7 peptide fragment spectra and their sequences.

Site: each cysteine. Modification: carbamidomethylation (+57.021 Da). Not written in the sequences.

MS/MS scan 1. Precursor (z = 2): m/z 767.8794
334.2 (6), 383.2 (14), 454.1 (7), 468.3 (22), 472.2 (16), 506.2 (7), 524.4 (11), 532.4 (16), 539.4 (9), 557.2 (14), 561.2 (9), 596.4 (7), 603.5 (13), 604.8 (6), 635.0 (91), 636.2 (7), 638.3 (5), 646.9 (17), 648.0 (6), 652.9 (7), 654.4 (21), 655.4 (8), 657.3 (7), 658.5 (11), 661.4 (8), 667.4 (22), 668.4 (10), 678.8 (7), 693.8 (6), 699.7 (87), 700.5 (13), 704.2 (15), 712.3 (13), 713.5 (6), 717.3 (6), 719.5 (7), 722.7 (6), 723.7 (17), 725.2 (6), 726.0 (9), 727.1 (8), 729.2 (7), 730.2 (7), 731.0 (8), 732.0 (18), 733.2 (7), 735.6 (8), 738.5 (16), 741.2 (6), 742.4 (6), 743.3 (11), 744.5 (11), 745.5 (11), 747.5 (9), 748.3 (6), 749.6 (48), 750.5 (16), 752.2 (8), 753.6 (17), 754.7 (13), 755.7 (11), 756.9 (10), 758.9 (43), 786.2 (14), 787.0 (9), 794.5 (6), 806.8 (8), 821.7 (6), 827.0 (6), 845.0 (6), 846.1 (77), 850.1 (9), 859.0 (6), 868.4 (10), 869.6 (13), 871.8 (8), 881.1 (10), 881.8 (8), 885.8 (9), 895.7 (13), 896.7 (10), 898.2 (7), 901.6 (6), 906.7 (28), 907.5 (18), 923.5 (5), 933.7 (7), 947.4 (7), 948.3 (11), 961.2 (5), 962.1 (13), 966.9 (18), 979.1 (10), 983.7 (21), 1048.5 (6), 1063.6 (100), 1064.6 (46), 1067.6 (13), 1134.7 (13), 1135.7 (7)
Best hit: EAEAAPAEVAQPSHK - 0.99
Precursor mass error: +1.2 ppm | Bonds covered: 6 of 14 | Protein's organism: Chlamydomonas reinhardtii
Labelled peaks: 383.2 -> b_4-H2O, 454.1 -> b_5-H2O, 468.3 -> y_4, 472.2 -> b_5, 532.4 -> y_10²⁺, 596.4 -> y_5, 603.5 -> y_12²⁺, 667.4 -> y_6, 668.4 -> y_6 M+1, 758.9 -> p-H2O²⁺, 868.4 -> b_9, 1063.6 -> y_10, 1064.6 -> y_10 M+1, 1067.6 -> b_11, 1134.7 -> y_11, 1135.7 -> y_11 M+1

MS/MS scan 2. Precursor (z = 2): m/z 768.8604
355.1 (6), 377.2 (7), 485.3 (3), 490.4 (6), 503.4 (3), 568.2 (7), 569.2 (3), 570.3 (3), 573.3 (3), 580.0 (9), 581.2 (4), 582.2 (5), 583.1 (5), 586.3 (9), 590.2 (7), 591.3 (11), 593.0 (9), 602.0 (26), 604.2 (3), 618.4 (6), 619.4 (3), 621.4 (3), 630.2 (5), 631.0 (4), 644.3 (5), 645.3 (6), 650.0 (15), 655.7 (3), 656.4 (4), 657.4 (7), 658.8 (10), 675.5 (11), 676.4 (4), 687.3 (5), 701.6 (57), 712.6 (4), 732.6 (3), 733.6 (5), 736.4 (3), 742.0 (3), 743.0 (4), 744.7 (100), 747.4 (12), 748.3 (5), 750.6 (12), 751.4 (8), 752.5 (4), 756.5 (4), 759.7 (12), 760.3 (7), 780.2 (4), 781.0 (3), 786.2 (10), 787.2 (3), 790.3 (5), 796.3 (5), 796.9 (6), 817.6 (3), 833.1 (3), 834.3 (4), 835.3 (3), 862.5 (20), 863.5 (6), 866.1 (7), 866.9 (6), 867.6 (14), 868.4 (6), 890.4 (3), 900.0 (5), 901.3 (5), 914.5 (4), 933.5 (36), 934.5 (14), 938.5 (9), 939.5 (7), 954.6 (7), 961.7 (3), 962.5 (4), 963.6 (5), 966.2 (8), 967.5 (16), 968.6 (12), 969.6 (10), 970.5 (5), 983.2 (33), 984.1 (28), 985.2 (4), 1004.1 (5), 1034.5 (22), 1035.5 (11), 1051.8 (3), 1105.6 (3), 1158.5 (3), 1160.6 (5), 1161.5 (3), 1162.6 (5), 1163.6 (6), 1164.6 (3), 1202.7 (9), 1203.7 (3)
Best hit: YGGGPATADEQLMAR - 0.99
Precursor mass error: +1.6 ppm | Bonds covered: 10 of 14 | Protein's organism: Chlamydomonas reinhardtii
Labelled peaks: 377.2 -> y_3, 485.3 -> b_6-H2O, 490.4 -> y_4, 503.4 -> b_6, 586.3 -> b_7-H2O, 593.0 -> y_11-H2O²⁺, 602.0 -> y_11²⁺, 604.2 -> b_7, 618.4 -> y_5, 619.4 -> y_5 M+1, 650.0 -> y_13-H2O²⁺, 657.4 -> b_8-H2O, 658.8 -> y_13²⁺, 675.5 -> b_8, 676.4 -> b_8 M+1, 747.4 -> y_6, 748.3 -> y_6 M+1, 790.3 -> b_9, 862.5 -> y_7, 863.5 -> y_7 M+1, 933.5 -> y_8, 934.5 -> y_8 M+1, 1034.5 -> y_9, 1035.5 -> y_9 M+1, 1105.6 -> y_10, 1160.6 -> b_12, 1161.5 -> b_12 M+1, 1202.7 -> y_11, 1203.7 -> y_11 M+1

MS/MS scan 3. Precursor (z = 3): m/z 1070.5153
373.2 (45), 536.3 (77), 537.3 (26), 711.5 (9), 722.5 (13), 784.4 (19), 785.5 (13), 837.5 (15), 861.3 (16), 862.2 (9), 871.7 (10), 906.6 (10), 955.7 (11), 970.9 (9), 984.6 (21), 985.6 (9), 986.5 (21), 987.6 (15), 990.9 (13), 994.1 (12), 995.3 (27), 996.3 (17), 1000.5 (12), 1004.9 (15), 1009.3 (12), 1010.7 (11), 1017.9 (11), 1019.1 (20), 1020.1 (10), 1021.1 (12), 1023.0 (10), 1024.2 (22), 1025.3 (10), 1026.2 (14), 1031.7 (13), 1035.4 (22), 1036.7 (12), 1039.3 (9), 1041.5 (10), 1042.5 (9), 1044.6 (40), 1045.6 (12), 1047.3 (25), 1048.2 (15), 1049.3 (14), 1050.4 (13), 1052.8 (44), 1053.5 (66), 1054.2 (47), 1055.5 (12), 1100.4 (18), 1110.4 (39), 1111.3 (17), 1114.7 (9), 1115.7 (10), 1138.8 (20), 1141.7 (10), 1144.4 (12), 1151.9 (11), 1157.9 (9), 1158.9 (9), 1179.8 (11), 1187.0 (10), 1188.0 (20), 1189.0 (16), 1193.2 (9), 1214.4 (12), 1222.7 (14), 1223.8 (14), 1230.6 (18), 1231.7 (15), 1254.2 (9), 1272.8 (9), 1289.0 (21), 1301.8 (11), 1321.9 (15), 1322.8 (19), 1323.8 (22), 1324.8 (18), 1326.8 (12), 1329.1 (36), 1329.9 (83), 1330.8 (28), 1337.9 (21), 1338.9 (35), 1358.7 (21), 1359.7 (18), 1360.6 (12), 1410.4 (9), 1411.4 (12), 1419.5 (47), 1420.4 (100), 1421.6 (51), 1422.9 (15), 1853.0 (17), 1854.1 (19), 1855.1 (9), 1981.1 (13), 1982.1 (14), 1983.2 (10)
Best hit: YVMGIGYPLDIVVCSALGADMFDSVYPTR - 0.99
Precursor mass error: -1.3 ppm | Bonds covered: 13 of 28 | Protein's organism: Chlamydomonas reinhardtii
Labelled peaks: 373.2 -> y_3, 536.3 -> y_4, 537.3 -> y_4 M+1, 722.5 -> y_6, 784.4 -> b_7, 837.5 -> y_7, 984.6 -> y_8, 985.6 -> y_8 M+1, 990.9 -> b_19²⁺, 1039.3 -> b_20-H2O²⁺, 1115.7 -> y_9, 1187.0 -> b_22²⁺, 1222.7 -> b_11, 1230.6 -> y_10, 1231.7 -> y_10 M+1, 1301.8 -> y_11, 1321.9 -> b_12, 1323.8 -> y_24²⁺, 1329.1 -> b_25-H2O²⁺, 1337.9 -> b_25²⁺, 1358.7 -> y_12, 1359.7 -> y_12 M+1, 1410.4 -> b_26-H2O²⁺, 1419.5 -> b_26²⁺

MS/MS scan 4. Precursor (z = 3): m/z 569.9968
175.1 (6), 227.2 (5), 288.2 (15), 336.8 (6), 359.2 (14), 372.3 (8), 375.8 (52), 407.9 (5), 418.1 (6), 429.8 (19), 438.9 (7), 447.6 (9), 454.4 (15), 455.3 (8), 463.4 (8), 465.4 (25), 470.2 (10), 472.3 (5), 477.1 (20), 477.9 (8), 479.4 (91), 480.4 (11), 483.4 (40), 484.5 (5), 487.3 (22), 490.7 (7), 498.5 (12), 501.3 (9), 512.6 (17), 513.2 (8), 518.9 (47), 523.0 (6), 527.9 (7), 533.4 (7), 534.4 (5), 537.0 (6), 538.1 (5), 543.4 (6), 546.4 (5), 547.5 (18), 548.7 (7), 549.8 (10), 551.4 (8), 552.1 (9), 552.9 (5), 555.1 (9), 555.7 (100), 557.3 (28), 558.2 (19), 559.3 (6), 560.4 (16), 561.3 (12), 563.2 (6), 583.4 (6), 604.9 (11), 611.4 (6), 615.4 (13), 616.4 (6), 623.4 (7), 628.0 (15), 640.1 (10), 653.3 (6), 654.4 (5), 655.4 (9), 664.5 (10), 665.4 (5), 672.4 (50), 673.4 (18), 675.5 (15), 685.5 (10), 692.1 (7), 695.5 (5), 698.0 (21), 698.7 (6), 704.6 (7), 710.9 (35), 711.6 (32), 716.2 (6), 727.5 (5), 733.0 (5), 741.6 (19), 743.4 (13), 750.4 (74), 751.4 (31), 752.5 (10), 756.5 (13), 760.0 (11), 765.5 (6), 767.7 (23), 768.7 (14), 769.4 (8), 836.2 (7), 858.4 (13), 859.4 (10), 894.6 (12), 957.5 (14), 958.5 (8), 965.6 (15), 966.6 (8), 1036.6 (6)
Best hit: ILVQPITEAAGQQALR - 0.99
Precursor mass error: +0.4 ppm | Bonds covered: 14 of 15 | Protein's organism: Chlamydomonas reinhardtii
Labelled peaks: 175.1 -> y_1, 227.2 -> b_2, 288.2 -> y_2, 359.2 -> y_3, 372.3 -> y_7²⁺, 407.9 -> y_8²⁺, 454.4 -> b_4, 472.3 -> y_9²⁺, 483.4 -> b_9²⁺, 487.3 -> y_4, 518.9 -> b_10²⁺, 523.0 -> y_10²⁺, 533.4 -> b_5-H2O, 547.5 -> b_11²⁺, 551.4 -> b_5, 611.4 -> b_12²⁺, 615.4 -> y_5, 616.4 -> y_5 M+1, 628.0 -> y_12²⁺, 655.4 -> y_6-NH3, 664.5 -> b_6, 665.4 -> b_6 M+1, 672.4 -> y_6, 673.4 -> y_6 M+1, 675.5 -> b_13²⁺, 692.1 -> y_13²⁺, 710.9 -> b_14²⁺, 741.6 -> y_14²⁺, 743.4 -> y_7, 765.5 -> b_7, 767.7 -> b_15²⁺, 894.6 -> b_8, 965.6 -> b_9, 966.6 -> b_9 M+1, 1036.6 -> b_10

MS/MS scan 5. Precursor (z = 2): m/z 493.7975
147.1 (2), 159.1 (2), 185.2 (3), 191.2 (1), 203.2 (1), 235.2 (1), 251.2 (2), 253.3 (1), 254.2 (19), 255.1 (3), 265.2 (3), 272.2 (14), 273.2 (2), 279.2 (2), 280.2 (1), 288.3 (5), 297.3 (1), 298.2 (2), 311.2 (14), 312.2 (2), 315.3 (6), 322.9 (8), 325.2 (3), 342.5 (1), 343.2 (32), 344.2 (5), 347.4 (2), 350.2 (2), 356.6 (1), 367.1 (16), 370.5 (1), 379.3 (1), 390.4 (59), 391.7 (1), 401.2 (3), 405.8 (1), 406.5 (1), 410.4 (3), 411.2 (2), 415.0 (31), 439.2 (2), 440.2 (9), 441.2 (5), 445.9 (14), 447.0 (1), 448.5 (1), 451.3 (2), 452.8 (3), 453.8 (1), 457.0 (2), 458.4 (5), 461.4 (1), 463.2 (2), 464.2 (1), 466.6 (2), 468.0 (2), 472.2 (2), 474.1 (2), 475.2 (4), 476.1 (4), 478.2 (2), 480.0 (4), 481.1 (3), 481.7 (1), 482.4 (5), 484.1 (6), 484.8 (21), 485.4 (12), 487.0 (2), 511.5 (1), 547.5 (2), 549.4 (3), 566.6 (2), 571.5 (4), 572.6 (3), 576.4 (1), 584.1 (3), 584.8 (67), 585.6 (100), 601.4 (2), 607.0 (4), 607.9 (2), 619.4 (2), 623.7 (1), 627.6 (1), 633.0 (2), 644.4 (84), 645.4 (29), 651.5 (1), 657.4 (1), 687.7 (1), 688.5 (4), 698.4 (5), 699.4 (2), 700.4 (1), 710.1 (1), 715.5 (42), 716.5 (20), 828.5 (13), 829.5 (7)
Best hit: ASIAPSLSLK - 0.99
Precursor mass error: -0.4 ppm | Bonds covered: 4 of 9 | Protein's organism: Chlamydomonas reinhardtii
Labelled peaks: 159.1 -> b_2, 254.2 -> b_3-H2O, 272.2 -> b_3, 315.3 -> a_4, 322.9 -> y_6²⁺, 325.2 -> b_4-H2O, 343.2 -> b_4, 415.0 -> y_8²⁺, 440.2 -> b_5, 484.8 -> p-H2O²⁺, 644.4 -> y_6, 645.4 -> y_6 M+1, 715.5 -> y_7, 716.5 -> y_7 M+1, 828.5 -> y_8, 829.5 -> y_8 M+1

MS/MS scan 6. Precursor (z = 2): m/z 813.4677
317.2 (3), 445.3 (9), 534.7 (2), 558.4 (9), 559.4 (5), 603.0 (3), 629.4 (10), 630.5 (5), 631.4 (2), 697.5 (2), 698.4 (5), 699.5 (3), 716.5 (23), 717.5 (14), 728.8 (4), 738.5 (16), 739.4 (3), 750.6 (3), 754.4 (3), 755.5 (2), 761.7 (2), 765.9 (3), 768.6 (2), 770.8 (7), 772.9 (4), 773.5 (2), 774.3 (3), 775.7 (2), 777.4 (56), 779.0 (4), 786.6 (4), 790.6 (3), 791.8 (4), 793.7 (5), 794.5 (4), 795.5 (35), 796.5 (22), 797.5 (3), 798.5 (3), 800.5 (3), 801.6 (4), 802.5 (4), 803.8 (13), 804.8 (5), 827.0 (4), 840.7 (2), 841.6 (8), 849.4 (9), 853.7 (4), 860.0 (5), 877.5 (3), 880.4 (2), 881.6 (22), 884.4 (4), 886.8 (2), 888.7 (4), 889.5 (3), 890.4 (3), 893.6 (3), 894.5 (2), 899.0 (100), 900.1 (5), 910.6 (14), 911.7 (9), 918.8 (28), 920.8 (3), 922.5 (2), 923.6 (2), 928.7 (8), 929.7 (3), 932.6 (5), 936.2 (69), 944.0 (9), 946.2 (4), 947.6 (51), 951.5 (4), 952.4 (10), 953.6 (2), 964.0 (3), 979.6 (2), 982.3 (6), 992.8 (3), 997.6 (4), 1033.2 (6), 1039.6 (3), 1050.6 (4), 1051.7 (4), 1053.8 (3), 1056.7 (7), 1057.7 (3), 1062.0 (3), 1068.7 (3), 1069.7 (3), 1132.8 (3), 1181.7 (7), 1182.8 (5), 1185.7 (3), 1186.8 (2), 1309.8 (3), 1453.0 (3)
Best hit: VEVLEQLVSALQAAR - 0.90
Precursor mass error: +3.7 ppm | Bonds covered: 7 of 14 | Protein's organism: Chlamydomonas reinhardtii
Labelled peaks: 317.2 -> y_3, 445.3 -> y_4, 558.4 -> y_5, 629.4 -> y_6, 630.5 -> y_6 M+1, 716.5 -> y_7, 717.5 -> y_7 M+1, 798.5 -> y_8-NH3, 893.6 -> b_8-NH3, 894.5 -> b_8-NH3 M+1, 910.6 -> b_8, 911.7 -> b_8 M+1, 979.6 -> b_9-H2O, 997.6 -> b_9, 1039.6 -> y_10-NH3, 1050.6 -> b_10-H2O, 1051.7 -> b_10-NH3, 1056.7 -> y_10, 1057.7 -> y_10 M+1, 1068.7 -> b_10, 1181.7 -> b_11, 1182.8 -> b_11 M+1, 1185.7 -> y_11, 1186.8 -> y_11 M+1, 1309.8 -> b_12

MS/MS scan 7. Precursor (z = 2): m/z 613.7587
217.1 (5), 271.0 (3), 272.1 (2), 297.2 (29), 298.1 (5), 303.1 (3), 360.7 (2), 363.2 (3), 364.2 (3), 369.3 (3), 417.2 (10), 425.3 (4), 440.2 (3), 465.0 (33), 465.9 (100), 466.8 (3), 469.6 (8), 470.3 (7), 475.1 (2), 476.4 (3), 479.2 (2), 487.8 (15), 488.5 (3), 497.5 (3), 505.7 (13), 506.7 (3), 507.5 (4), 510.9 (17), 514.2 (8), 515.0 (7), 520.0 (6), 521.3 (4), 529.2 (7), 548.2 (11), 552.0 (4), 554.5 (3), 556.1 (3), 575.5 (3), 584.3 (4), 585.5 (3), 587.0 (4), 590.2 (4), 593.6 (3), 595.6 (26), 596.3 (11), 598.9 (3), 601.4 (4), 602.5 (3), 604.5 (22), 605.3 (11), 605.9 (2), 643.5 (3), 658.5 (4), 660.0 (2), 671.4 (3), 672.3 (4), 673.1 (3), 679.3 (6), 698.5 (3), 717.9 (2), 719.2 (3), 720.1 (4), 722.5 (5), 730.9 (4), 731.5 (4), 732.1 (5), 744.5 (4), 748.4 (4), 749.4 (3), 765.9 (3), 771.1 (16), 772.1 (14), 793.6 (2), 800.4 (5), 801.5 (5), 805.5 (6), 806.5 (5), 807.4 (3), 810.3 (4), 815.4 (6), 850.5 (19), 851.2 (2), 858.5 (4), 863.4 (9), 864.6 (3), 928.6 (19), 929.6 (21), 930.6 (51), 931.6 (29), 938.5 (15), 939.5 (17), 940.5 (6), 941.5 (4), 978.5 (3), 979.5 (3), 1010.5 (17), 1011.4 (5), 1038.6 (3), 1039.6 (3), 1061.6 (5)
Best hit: SEFDEAMNAGR - 0.90
Precursor mass error: -0.4 ppm | Bonds covered: 6 of 10 | Protein's organism: Chlamydomonas reinhardtii
Labelled peaks: 217.1 -> b_2, 303.1 -> y_3, 417.2 -> y_4, 479.2 -> b_4, 505.7 -> y_9²⁺, 548.2 -> y_5, 590.2 -> b_5-H2O, 679.3 -> b_6, 748.4 -> y_7, 749.4 -> y_7 M+1, 810.3 -> b_7, 863.4 -> y_8, 864.6 -> y_8 M+1, 1010.5 -> y_9, 1011.4 -> y_9 M+1

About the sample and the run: Sample from Chlamydomonas reinhardtii. The proteins had been digested by trypsin. MS2 resolution: low (0.5 m/z tolerance).